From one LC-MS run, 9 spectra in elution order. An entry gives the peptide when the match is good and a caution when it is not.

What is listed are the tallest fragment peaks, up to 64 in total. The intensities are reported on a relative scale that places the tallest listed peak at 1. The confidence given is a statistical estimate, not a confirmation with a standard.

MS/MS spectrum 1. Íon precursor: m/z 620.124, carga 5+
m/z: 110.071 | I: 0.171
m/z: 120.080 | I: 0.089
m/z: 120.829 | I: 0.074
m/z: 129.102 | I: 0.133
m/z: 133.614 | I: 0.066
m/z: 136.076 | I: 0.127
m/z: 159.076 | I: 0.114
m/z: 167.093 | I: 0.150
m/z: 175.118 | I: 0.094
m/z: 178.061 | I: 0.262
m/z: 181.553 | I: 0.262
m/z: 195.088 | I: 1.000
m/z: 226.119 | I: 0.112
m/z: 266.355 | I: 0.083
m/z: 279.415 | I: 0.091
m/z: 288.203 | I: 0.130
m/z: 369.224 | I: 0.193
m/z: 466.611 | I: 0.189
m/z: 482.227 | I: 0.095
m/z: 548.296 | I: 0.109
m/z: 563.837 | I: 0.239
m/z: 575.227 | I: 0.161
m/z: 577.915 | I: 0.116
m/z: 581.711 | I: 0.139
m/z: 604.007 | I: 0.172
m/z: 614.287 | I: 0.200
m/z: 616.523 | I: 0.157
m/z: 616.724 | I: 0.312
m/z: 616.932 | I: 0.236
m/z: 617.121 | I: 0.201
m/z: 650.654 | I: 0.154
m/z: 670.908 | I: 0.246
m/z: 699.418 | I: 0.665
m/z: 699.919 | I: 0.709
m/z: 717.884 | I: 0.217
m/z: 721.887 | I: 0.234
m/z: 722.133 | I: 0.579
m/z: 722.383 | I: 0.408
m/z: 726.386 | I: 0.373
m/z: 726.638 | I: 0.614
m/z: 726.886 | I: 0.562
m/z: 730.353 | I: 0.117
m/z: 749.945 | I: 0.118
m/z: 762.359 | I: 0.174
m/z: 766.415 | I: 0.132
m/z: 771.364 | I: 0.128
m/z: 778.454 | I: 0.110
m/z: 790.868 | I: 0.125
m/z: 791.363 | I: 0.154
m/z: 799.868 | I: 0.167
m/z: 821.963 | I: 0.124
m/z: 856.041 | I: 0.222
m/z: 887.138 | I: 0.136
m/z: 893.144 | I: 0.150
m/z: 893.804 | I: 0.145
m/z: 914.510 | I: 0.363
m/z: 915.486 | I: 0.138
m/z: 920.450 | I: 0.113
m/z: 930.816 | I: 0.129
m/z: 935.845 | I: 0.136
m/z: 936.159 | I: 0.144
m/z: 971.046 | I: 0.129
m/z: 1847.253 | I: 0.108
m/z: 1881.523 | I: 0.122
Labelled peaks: 175.118 y1 | 288.203 y2 | 563.837 y9^2+ | 670.908 y11^2+ | 699.418 y12^2+ | 466.611 y12^3+ | 749.945 y13^2+ | 778.454 y14^2+ | 821.963 y15^2+ | 914.510 y18^2+ | 971.046 y19^2+ | 893.144 y26^3+ | 195.088 b2 | 771.364 b16^2+ | 799.868 b17^2+ | 762.359 b16-H2O^2+ | 790.868 b17-H2O^2+ | 791.363 b17-NH3^2+ | 167.093 a2 | 616.523 p-H2O^5+ | 616.724 p-NH3^5+ | 110.071 Imm-H | 699.919 y12^2+ M+1
Assignment: GHPQADENLGHLGGASGTGTLLRPKSQELR (0.90)
Monoisotopic mass: 3095.5861 Da; Bonds covered: 12 of 29; Protein: NHS-like protein 1 (NHSL1, Q5SYE7); Observed mass: 3095.584 Da; Residues the ladder does not order: G1-H2, P3-Q4, A5-H11, G13-A15, T20-L21, L22-E28

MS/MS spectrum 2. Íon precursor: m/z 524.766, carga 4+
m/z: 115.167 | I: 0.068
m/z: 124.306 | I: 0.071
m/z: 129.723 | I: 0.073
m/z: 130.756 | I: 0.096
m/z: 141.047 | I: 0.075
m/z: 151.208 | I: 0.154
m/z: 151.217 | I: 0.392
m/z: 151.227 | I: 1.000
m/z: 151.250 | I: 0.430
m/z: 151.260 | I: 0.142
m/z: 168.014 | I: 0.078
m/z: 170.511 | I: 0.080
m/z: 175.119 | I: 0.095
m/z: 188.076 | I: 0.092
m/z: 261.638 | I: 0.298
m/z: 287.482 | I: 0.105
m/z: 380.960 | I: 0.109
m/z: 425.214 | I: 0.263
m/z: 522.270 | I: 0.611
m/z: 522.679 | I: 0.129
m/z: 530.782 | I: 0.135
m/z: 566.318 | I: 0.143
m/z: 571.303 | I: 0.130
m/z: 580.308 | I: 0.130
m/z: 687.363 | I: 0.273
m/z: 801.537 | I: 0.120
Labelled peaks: 175.119 y1 | 425.214 y3 | 522.270 y4 | 261.638 y4^2+ | 530.782 b9^2+ | 580.308 b10^2+ | 687.363 b12^2+ | 571.303 b10-H2O^2+
Assignment: VRIEKMSSEVVDSNPYSR (0.90)
Monoisotopic mass: 2095.0368 Da; Bonds covered: 6 of 17; Protein: Ubiquitin-like modifier-activating enzyme 5 (UBA5, Q9GZZ9); Observed mass: 2095.035 Da; Residues the ladder does not order: V1-E9, V11-D12, S13-N14, Y16-S17

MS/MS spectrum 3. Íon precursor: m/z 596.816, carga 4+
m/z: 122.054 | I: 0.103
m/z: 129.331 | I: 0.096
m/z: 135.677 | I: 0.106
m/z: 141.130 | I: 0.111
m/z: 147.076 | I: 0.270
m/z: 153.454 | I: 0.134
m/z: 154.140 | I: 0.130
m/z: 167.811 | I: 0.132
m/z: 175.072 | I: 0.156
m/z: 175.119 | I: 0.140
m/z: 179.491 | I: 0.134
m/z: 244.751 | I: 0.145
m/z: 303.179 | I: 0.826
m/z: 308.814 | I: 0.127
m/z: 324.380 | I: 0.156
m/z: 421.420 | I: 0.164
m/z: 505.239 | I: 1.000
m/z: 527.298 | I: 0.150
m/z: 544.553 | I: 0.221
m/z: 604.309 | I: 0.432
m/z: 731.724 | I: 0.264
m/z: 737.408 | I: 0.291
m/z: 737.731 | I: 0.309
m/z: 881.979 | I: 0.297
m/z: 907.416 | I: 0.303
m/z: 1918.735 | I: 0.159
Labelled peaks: 175.119 y1 | 303.179 y2 | 505.239 y4 | 604.309 y5 | 907.416 y8 | 737.408 y20^3+ | 175.072 b2 | 881.979 b17-H2O^2+ | 147.076 a2
Assignment: SSPTDKHTLVKGIIDSTVSDQR (0.90)
Monoisotopic mass: 2383.2343 Da; Bonds covered: 6 of 21; Protein: Plasma membrane calcium-transporting ATPase 1 (ATP2B1, P20020); Observed mass: 2383.235 Da; Residues the ladder does not order: P3-I14, D15-T17, S19-D20

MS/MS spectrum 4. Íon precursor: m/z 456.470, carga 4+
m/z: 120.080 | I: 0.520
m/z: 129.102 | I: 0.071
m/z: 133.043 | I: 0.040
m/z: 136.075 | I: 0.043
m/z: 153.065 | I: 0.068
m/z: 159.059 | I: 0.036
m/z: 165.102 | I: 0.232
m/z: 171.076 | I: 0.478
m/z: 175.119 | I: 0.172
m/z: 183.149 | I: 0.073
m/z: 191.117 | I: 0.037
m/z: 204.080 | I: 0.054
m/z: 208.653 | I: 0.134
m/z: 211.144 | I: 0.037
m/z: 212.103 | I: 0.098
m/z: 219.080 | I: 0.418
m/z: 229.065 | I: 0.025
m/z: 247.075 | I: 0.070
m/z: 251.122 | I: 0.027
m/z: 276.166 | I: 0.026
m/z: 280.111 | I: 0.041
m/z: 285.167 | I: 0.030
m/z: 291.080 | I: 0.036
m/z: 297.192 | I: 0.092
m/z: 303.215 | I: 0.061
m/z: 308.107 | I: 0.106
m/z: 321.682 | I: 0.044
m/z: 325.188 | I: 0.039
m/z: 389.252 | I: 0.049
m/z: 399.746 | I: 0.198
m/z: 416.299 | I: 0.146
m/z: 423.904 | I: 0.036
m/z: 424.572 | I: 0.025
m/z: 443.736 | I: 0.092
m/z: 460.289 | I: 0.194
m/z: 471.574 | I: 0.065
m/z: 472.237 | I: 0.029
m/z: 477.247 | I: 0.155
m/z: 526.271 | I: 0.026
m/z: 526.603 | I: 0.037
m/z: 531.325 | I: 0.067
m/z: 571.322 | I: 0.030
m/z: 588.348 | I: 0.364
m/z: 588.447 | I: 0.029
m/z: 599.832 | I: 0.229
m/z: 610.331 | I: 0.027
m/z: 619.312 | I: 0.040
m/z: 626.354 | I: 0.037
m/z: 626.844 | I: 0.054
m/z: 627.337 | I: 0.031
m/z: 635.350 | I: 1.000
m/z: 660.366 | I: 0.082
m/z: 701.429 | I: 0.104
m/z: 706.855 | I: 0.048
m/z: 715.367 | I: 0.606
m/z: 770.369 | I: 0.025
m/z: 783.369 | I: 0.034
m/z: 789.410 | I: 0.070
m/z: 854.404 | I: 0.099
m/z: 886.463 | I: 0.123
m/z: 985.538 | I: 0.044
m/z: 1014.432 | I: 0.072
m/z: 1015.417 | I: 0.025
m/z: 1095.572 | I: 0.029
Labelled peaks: 175.119 y1 | 303.215 y2 | 416.299 y3 | 208.653 y3^2+ | 531.325 y4 | 660.366 y5 | 789.410 y6 | 886.463 y7 | 443.736 y7^2+ | 985.538 y8 | 571.322 y9^2+ | 599.832 y10^2+ | 635.350 y11^2+ | 423.904 y11^3+ | 715.367 y12^2+ | 477.247 y12^3+ | 526.271 y13^3+ | 247.075 b2 | 321.682 y5-H2O^2+ | 626.354 y11-H2O^2+ | 626.844 y11-NH3^2+ | 706.855 y12-NH3^2+ | 229.065 b2-H2O | 219.080 a2 | 280.111 FC(cam)-CO internal | 285.167 AGR internal | 308.107 FC(cam) internal | 120.080 Imm-F | 133.043 Imm-C(cam) | 526.603 y13^3+ M+1
Assignment: DMFC(cam)AGRVPEEDLKR (0.99)
Monoisotopic mass: 1821.8502 Da; Bonds covered: 13 of 14; Protein: T-complex protein 1 subunit eta (CCT7, Q99832); Observed mass: 1821.851 Da; Residues the ladder does not order: D1-M2

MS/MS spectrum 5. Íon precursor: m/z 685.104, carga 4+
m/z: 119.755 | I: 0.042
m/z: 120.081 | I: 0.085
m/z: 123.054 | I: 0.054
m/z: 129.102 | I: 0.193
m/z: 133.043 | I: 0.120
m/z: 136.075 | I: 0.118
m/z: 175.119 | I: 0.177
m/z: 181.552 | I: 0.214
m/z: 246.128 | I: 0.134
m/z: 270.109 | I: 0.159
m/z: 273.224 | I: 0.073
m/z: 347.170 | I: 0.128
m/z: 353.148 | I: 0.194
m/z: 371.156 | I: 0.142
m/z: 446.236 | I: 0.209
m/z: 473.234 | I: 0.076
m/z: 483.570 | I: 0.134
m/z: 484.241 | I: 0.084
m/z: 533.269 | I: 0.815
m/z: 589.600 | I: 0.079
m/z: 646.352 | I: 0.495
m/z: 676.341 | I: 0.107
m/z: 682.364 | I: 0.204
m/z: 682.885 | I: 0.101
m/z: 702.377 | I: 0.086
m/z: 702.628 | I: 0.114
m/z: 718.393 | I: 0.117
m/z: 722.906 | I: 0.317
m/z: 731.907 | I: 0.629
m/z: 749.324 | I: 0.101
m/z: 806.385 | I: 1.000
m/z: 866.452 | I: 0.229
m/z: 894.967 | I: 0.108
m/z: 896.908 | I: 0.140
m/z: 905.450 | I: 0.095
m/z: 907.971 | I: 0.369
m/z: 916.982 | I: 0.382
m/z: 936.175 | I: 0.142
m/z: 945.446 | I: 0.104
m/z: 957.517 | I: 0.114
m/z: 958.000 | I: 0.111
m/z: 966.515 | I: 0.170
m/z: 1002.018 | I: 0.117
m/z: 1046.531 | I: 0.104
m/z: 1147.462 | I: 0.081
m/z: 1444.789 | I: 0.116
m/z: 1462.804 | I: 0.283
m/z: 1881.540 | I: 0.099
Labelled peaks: 175.119 y1 | 347.170 y3 | 446.236 y4 | 533.269 y5 | 646.352 y6 | 806.385 y7 | 905.450 y8 | 1462.804 b13 | 731.907 b13^2+ | 866.452 b16^2+ | 916.982 b17^2+ | 966.515 b18^2+ | 1046.531 b19^2+ | 676.341 b6-H2O | 1444.789 b13-H2O | 722.906 b13-H2O^2+ | 907.971 b17-H2O^2+ | 957.517 b18-H2O^2+ | 958.000 b18-NH3^2+ | 270.109 PGD internal | 371.156 PGDT internal | 133.043 Imm-C(cam)
Assignment: EGKLEHTLARDLVPGDTVC(cam)LSVGDR (0.90)
Monoisotopic mass: 2736.3865 Da; Bonds covered: 9 of 24; Protein: Calcium-transporting ATPase type 2C member 1 (ATP2C1, P98194); Observed mass: 2736.387 Da; Residues the ladder does not order: E1-V13, P14-D16, G23-D24

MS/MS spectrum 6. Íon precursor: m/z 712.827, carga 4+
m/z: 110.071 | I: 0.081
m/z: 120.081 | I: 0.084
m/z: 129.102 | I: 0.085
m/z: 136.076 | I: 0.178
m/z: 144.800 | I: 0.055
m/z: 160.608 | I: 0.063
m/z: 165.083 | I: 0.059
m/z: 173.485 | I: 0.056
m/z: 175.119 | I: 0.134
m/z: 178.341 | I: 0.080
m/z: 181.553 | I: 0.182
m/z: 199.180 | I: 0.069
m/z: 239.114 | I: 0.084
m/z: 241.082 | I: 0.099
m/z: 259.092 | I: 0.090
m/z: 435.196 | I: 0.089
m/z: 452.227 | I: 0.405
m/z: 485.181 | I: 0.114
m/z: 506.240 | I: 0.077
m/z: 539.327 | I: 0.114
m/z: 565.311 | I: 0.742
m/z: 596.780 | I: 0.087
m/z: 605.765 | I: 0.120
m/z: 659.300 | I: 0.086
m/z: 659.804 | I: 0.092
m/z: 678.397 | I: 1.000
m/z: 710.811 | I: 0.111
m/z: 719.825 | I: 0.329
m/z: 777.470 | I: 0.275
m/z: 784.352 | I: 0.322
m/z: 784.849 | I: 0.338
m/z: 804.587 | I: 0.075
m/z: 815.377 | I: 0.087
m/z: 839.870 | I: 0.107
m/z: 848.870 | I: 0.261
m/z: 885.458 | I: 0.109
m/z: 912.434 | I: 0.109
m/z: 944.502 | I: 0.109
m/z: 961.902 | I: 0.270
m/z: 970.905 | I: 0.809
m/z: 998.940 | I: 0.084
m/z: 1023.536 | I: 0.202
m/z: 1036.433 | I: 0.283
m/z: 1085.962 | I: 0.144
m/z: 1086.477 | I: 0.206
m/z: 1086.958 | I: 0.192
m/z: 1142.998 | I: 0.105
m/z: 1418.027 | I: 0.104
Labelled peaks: 175.119 y1 | 452.227 y3 | 565.311 y4 | 678.397 y5 | 777.470 y6 | 1023.536 y8 | 239.114 b2 | 485.181 b4 | 605.765 b11^2+ | 719.825 b13^2+ | 784.352 b14^2+ | 848.870 b15^2+ | 970.905 b17^2+ | 1036.433 b18^2+ | 1085.962 b19^2+ | 435.196 y3-NH3 | 839.870 b15-H2O^2+ | 961.902 b17-H2O^2+ | 241.082 EE-H2O internal | 259.092 EE internal | 110.071 Imm-H | 136.076 Imm-Y | 784.849 b14^2+ M+1
Assignment: HTMDGPRQDATLDEEEDMVIIYNR (0.99)
Monoisotopic mass: 2847.2804 Da; Bonds covered: 13 of 23; Protein: Heparan sulfate 2-O-sulfotransferase 1 (HS2ST1, Q7LGA3); Observed mass: 2847.279 Da; Residues the ladder does not order: H1-T2, M3-D4, G5-T11, L12-D13, Y22-N23

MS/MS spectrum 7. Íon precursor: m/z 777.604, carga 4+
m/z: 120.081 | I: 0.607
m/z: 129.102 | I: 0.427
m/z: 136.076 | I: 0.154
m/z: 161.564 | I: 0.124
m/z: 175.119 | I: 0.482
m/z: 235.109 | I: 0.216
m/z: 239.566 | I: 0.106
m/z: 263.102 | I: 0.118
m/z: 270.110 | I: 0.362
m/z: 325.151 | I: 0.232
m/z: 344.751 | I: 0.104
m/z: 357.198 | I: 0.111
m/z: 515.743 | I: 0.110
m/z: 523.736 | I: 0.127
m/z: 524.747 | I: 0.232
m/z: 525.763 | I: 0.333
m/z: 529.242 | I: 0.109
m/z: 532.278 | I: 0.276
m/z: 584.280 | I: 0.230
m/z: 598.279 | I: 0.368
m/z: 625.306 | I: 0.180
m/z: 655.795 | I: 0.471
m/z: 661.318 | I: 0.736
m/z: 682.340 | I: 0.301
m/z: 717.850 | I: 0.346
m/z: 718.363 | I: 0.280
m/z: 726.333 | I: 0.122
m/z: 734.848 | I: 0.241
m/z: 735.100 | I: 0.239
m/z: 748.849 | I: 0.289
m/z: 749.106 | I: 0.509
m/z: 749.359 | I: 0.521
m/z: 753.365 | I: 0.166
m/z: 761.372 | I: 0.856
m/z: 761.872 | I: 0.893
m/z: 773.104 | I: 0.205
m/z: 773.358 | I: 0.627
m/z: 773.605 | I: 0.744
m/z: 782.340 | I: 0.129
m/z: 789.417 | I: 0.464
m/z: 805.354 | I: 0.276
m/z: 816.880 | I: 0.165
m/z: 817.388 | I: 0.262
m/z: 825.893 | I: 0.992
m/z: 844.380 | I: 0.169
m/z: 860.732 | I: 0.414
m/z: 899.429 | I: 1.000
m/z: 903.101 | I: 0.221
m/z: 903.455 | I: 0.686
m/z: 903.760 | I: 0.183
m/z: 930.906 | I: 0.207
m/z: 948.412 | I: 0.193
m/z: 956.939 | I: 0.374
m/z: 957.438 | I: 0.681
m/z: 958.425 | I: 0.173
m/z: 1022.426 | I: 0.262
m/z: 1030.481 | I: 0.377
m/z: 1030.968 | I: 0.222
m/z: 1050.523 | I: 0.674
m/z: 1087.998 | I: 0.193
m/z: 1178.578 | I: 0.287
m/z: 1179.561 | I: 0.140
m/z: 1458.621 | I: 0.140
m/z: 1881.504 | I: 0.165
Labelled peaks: 175.119 y1 | 532.278 y4 | 661.318 y5 | 789.417 y6 | 903.455 y7 | 1050.523 y8 | 525.763 y8^2+ | 1178.578 y9 | 625.306 y10^2+ | 682.340 y11^2+ | 717.850 y12^2+ | 761.372 y13^2+ | 825.893 y14^2+ | 899.429 y15^2+ | 956.939 y16^2+ | 1030.481 y17^2+ | 1087.998 y18^2+ | 903.101 y22^3+ | 748.849 y25^4+ | 270.110 b3 | 529.242 b5 | 805.354 b7 | 524.747 b9^2+ | 598.279 b10^2+ | 655.795 b11^2+ | 816.880 y14-H2O^2+ | 817.388 y14-NH3^2+ | 948.412 y16-NH3^2+ | 515.743 b9-H2O^2+ | 1458.621 b25-NH3^2+ | 773.104 p-H2O^4+ | 773.358 p-NH3^4+ | 235.109 DF-CO internal | 263.102 DF internal | 357.198 PMK internal | 120.081 Imm-F | 749.106 y25^4+ M+1 | 749.359 y25^4+ M+2 | 761.872 y13^2+ M+1 | 773.605 p-NH3^4+ M+1 | 957.438 y16^2+ M+1
Assignment: DGPMKFEKDFDFESANAQFNKEEIDR (0.99)
Monoisotopic mass: 3106.3978 Da; Bonds covered: 21 of 25; Protein: Protein LSM14 homolog A (LSM14A, Q8ND56); Observed mass: 3106.387 Da; Residues the ladder does not order: G2-P3, F6-E7, E23-D25

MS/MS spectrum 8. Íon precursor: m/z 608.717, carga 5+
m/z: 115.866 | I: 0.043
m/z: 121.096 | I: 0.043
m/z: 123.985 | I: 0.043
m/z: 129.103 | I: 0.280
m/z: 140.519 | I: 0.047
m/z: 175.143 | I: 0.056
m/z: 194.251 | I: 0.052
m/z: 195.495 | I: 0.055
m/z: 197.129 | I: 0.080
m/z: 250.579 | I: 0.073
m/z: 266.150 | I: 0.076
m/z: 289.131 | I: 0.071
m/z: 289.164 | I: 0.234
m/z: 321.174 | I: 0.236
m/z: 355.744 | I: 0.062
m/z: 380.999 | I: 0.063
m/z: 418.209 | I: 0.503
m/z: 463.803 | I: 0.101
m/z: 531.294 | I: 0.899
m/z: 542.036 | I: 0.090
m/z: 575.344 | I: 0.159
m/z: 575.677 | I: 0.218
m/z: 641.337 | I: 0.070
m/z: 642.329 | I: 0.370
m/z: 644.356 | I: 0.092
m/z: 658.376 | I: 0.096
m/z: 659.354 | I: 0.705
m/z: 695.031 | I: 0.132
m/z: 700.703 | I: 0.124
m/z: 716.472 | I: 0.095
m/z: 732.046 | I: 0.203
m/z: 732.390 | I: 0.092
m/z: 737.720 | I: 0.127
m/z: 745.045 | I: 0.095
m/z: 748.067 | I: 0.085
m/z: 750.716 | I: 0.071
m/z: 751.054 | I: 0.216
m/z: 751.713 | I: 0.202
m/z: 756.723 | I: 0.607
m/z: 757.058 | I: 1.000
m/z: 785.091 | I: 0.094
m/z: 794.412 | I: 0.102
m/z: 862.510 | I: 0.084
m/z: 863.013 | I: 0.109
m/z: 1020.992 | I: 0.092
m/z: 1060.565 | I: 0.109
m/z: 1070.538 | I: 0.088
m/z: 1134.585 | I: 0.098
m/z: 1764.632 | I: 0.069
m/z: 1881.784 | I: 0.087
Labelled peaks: 289.164 y2 | 418.209 y3 | 531.294 y4 | 266.150 y4^2+ | 659.354 y5 | 658.376 b6 | 1060.565 b10 | 695.031 b19^3+ | 737.720 b20^3+ | 1134.585 b21^2+ | 756.723 b21^3+ | 794.412 b22^3+ | 641.337 y5-H2O | 642.329 y5-NH3 | 321.174 y5-H2O^2+ | 757.058 b21^3+ M+1
Assignment: KVTSLETATEKVEALEHESQGLQLENR (0.90)
Monoisotopic mass: 3038.5520 Da; Bonds covered: 9 of 26; Protein: Protein Daple (CCDC88C, Q9P219); Observed mass: 3038.549 Da; Residues the ladder does not order: K1-E6, T7-E10, K11-S19, N26-R27

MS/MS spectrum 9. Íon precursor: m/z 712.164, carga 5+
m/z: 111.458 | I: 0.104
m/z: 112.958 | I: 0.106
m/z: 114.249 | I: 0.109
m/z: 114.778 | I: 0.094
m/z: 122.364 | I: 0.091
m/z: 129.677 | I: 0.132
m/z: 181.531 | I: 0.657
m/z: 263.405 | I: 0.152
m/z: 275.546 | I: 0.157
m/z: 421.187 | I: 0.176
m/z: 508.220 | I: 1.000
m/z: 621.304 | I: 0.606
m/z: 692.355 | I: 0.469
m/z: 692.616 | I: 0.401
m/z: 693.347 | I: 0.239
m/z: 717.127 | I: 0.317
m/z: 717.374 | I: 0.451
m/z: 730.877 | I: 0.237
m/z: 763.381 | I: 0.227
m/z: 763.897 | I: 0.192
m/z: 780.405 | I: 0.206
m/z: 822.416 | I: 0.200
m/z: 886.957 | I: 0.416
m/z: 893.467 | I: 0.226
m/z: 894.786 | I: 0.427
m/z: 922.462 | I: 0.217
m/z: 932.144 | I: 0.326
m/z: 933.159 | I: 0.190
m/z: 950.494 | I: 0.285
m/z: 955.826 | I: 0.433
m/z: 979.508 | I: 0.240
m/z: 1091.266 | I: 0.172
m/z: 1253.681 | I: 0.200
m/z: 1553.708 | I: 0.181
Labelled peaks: 421.187 y3 | 508.220 y4 | 621.304 y5 | 763.381 y7 | 886.957 b15^2+ | 922.462 b16^2+ | 932.144 b25^3+ | 955.826 b26^3+ | 979.508 b27^3+
Assignment: LELREENPLNHNVVDASTAHRIDGLAALSMDR (0.60)
Observed mass: 3555.784 Da

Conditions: This sample is of Homo sapiens origin. Flag-Trap immunoprecipitation of JUNB-FLAG, on-bead reduction (DTT), alkylation (chloroacetamide), overnight Arg-C digestion, C18 desalting; nanoLC (Ultimate 3000, EASY-spray) coupled to Orbitrap Eclipse, label-free DDA. Sample details: strain: HAP1; material: cells; genotype: ADO knockout, transfected with JUNB-FLAG plasmid; health: chronic myelogenous leukemia derived cell line; treatment: non-targeting control siRNA; dose: 25 nM siRNA; medium: IMDM; extract: JUNB-FLAG immunoprecipitation (Flag-Trap), Arg-C digest. The spectra come from Orbitrap Eclipse, and fragmentation was by HCD.